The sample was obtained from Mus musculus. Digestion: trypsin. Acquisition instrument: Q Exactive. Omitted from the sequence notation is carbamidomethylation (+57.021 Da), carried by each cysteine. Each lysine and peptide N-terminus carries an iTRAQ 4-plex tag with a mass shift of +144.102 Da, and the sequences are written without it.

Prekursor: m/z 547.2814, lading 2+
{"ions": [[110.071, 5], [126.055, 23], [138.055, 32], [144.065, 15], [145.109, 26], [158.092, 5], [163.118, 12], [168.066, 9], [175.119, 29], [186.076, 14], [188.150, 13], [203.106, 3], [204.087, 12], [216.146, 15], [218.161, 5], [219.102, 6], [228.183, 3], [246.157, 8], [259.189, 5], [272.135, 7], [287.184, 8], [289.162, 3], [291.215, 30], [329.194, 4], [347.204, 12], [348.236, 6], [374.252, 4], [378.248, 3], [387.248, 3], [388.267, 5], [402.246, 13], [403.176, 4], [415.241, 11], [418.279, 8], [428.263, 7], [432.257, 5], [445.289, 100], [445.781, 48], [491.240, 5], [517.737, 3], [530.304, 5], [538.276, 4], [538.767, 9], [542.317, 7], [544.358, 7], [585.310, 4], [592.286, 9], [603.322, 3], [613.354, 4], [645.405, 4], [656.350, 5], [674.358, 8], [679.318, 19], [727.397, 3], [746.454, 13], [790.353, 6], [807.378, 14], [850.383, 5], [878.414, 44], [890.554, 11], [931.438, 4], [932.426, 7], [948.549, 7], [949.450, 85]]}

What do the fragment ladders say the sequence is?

The precursor sits at m/z 547.2814 with charge 2+, so the neutral mass is 1092.548 Da.

y ladder as read from the C-terminus, with water plus a proton (19.018) as the base:
y1 175.119: +156.101 = R
y2 289.162: +114.043 = N
y4 491.240: +202.078 = a gap that could be A + M, or D + S, or T + T
y5 592.286: +101.046 = T
y6 679.318: +87.032 = S
y7 807.378: +128.060 = Q
y8 878.414: +71.036 = A
Gap between the last y ion and the whole peptide (MH+): 215.14 = A with the terminal +144.10

The b series goes from the N-terminus, and its starting value is a proton (1.007):
b1 216.146: +215.139 = A with the terminal +144.10
b2 287.184: +71.038 = A
b3 415.241: +128.057 = Q
b5 603.322: +188.081 = a gap that could be G + M, or S + T
b6 674.358: +71.036 = A
Delta mass, final b ion to full peptide (MH+ minus water): 401.19 = a stretch of undetermined residues

b 674.358 plus y 289.162 differs from the neutral mass plus two protons by 131.04 = M

Record: peptide AAQSTAMNR, matched; mass 1092.547 Da, calculated.

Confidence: 99%
Ions assigned: [(145.109, "cleaved tag"), (158.092, "y1-NH3"), (175.119, "y1"), (188.150, "a1"), (216.146, "b1"), (259.189, "a2"), (272.135, "y2-NH3"), (287.184, "b2"), (289.162, "y2"), (387.248, "a3"), (403.176, "y3-NH3"), (415.241, "b3"), (491.240, "y4"), (538.276, "p-H2O^2+"), (538.767, "p-NH3^2+"), (585.310, "b5-H2O"), (592.286, "y5"), (603.322, "b5"), (656.350, "b6-H2O"), (674.358, "b6"), (679.318, "y6"), (790.353, "y7-NH3"), (807.378, "y7"), (878.414, "y8")]